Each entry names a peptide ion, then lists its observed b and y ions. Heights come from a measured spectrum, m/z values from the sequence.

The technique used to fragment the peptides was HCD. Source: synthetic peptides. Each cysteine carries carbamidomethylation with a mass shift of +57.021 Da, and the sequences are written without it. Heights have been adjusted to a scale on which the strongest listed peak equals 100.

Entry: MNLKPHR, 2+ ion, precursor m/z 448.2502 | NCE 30
175.119	27	y1
246.091	45	b2
269.166	2	y4++
312.178	3	y2
325.708	7	y5++
359.175	8	b3
382.730	18	y6++
409.231	100	y3
537.326	32	y4
650.410	28	y5
721.381	3	b6
764.453	18	y6

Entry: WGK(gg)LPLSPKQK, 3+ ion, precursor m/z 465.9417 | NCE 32
147.113	12	y1
244.108	4	b2
250.663	20	y4++
275.171	22	y2
294.179	13	y5++
300.169	11	b4++
348.695	5	b5++
399.248	48	y7++
403.266	20	y3
455.790	11	y8++
486.246	15	b3
500.319	90	y4
576.859	10	y9++
587.351	83	y5
599.330	29	b4
605.369	13	y10++
696.383	7	b5
700.435	25	y6
797.488	100	y7
896.499	3	b7
910.572	21	y8

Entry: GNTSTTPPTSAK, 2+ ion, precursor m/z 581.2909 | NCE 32
147.113	3	y1
172.072	18	b2
218.150	2	y2
273.119	10	b3
300.671	4	y6++
305.182	5	y3
360.151	1	b4
406.230	3	y4
503.282	11	y5
600.335	100	y6
701.383	28	y7
802.430	22	y8
889.463	23	y9
990.510	8	y10

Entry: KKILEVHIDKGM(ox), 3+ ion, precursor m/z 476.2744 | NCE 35
129.102	100	b2++
166.053	15	y1
223.075	11	y2
242.186	4	b4++
257.197	8	b2
351.170	13	y3
358.673	45	y6++
370.281	5	b3
408.208	20	y7++
424.771	6	b7++
466.197	28	y4
472.729	8	y8++
481.313	2	b8++
483.365	1	b4
529.271	21	y9++
538.827	3	b9++
579.281	35	y5
585.813	24	y10++
612.408	6	b5
649.860	18	y11++
711.476	5	b6
716.340	19	y6
815.408	6	y7
944.451	6	y8
1057.535	5	y9

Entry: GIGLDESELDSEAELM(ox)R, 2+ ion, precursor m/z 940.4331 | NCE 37
171.113	93	b2
175.119	36	y1
228.134	100	b3
322.154	10	y2
341.218	3	b4
435.238	18	y3
564.281	10	y4
635.318	20	y5
672.320	1	b7
764.361	7	y6
801.362	1	b8
851.393	29	y7
966.420	24	y8
1079.504	19	y9
1208.546	9	y10
1295.578	11	y11
1424.621	4	y12
1539.648	6	y13

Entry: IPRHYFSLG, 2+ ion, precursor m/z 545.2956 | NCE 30
189.123	22	y2
211.144	4	b2
276.155	9	y3
334.187	20	b5++
367.245	4	b3
407.722	31	b6++
423.224	3	y4
451.238	100	b7++
488.754	36	y8++
504.304	21	b4
507.780	23	b8++
667.367	28	b5
814.436	24	b6
879.447	6	y7
901.468	30	b7
976.500	18	y8

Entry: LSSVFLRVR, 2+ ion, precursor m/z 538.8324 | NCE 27
175.119	100	y1
201.123	36	b2
274.187	18	y2
288.155	12	b3
345.724	13	y5++
387.224	10	b4
395.258	11	y6++
430.288	11	y3
438.774	53	y7++
482.290	46	y8++
534.292	5	b5
543.373	19	y4
690.441	33	y5
789.509	8	y6
803.477	22	b7
876.541	16	y7
902.546	51	b8
963.573	9	y8

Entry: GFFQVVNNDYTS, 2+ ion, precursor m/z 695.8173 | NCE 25
106.050	14	y1
205.097	12	b2
207.098	100	y2
352.166	34	b3
480.224	42	b4
579.293	83	b5
678.361	66	b6
713.274	40	y6
792.404	8	b7
812.342	36	y7
911.411	17	y8
1021.474	58	b9
1184.537	34	b10

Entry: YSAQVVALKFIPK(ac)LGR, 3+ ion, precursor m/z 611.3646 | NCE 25
251.103	27	b2
306.695	22	y5++
322.140	1	b3
345.224	1	y3
450.198	7	b4
480.779	2	b9++
500.819	6	y8++
549.267	7	b5
554.313	10	b10++
557.361	7	y9++
592.879	13	y10++
610.856	7	b11++
612.383	100	y5
642.414	42	y11++
648.335	5	b6
691.948	32	y12++
719.372	2	b7
725.467	7	y6
755.977	25	y13++
791.496	91	y14++
832.456	6	b8
835.012	68	y15++
872.535	15	y7
960.551	2	b9
1000.630	6	y8
1107.620	13	b10
1113.714	1	y9
1220.704	2	b11
1283.820	1	y11

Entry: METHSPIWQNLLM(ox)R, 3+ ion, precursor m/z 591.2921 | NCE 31
175.119	14	y1
261.090	8	b2
274.665	3	y4++
293.618	2	b5++
322.154	17	y2
342.145	2	b6++
395.716	2	y6++
435.238	59	y3
488.755	9	y7++
491.726	18	b8++
499.197	9	b4
548.323	30	y4
555.755	9	b9++
586.229	44	b5
612.777	6	b10++
662.365	85	y5
669.319	5	b11++
683.282	9	b6
756.393	8	y12++
790.424	37	y6
796.366	100	b7
820.914	2	y13++
976.503	16	y7
982.445	21	b8
1110.504	7	b9
1186.640	2	y9
1224.547	5	b10

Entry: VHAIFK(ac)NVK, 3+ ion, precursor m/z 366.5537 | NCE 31
147.113	21	y1
237.135	50	b2
246.181	13	y2
308.172	100	b3
339.203	3	y5++
360.224	20	y3
421.256	27	b4
530.330	28	y4
568.324	8	b5
677.398	6	y5
738.430	1	b6

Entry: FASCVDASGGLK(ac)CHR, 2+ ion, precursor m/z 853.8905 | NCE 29
175.119	17	y1
219.113	17	b2
306.145	10	b3
312.178	10	y2
466.175	6	b4
472.209	21	y3
478.740	3	y8++
514.259	4	y9++
565.244	3	b5
571.772	8	y10++
621.306	9	y11++
642.314	14	y4
680.271	8	b6
701.322	17	y12++
744.838	42	y13++
755.398	9	y5
780.356	11	y14++
812.420	20	y6
869.441	51	y7
956.473	65	y8
1027.510	47	y9
1142.537	100	y10
1241.606	29	y11
1401.636	8	y12
1488.668	9	y13

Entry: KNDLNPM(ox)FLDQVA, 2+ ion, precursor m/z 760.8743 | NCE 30
189.123	41	y2
317.182	9	y3
341.680	8	b6++
358.172	12	b3
415.197	43	b7++
432.209	5	y4
471.256	29	b4
488.731	37	b8++
545.273	24	b9++
585.299	100	b5
602.787	30	b10++
666.816	26	b11++
682.352	5	b6
692.361	3	y6
716.350	32	b12++
829.387	47	b7
936.450	25	y8
976.456	47	b8
1089.540	30	b9
1204.567	29	b10
1332.625	25	b11